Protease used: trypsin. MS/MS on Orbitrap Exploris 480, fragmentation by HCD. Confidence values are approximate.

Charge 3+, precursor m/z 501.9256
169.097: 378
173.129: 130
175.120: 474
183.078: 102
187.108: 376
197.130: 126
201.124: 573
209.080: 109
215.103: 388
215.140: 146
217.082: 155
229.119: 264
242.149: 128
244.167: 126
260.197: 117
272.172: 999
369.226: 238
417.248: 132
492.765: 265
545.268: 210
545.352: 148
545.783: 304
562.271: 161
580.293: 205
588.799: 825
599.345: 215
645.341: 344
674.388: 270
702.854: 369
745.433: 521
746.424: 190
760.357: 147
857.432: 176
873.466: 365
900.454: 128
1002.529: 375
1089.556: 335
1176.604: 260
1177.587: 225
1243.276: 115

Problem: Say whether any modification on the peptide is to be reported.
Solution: No, none to report.

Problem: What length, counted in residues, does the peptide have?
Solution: The peptide is 13 residues long.

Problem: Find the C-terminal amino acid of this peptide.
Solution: R = arginine.

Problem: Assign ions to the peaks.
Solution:
175.120: y1 +R
417.248: y3 +LE
674.388: y5 +EK
745.433: y6 +A
1002.529: y8 +EQ
1089.556: y9 +S
1176.604: y10 +S
588.799: y10^2
645.341: y11^2 +L
702.854: y12^2 +D
215.103: b2 +VD
492.765: y8-H2O^2
580.293: y10-NH3^2
187.108: a2
173.129: internal-LS-CO
201.124: internal-LS
217.082: internal-SE
229.119: internal-DL

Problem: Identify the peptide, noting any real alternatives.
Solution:
* VDLSSEQAEKLER, 0.99